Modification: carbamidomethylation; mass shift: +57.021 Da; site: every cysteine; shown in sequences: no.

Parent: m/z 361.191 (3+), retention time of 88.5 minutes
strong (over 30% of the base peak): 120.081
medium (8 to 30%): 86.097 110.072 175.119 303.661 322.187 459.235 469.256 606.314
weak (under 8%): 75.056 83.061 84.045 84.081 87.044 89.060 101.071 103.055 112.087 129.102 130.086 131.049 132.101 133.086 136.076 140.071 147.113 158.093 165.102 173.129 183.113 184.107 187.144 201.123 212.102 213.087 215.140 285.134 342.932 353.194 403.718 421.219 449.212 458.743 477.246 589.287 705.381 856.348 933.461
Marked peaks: 175.12: y1 +R | 322.19: y2 +F | 469.26: y3 +F | 606.31: y4 +H | 303.66: y4(2+) | 705.38: y5 +V | 353.19: y5(2+) | 403.72: y6(2+) +T | 158.09: y1-NH3 | 589.29: y4-NH3 | 458.74: y7-H2O(2+) | 459.24: y7-NH3(2+) | 173.13: TV-CO internal | 183.11: TV-H2O internal | 201.12: TV internal | 285.13: HF internal | 84.05: imm. Q-NH3 | 101.07: imm. Q | 110.07: imm. H | 112.09: imm. R-NH3 | 120.08: imm. F
Top candidate: FQTVHFFR
Confidence: 99%
Chemical formula: C53H72N14O11
Monoisotopic mass: 1080.5505 Da
Bonds covered: 6 of 7
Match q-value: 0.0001
Source protein: Glyoxalase domain-containing protein 4 (Glod4, Q9CPV4)
Location: 17-24
Order not shown by the fragments: F1-Q2

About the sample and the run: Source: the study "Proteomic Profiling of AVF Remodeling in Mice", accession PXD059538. Material from Mus musculus was analysed. Recorded for this sample: material: inferior vena cava tissue; time: postoperative day 7. enzyme=trypsin. Run on Q Exactive HF.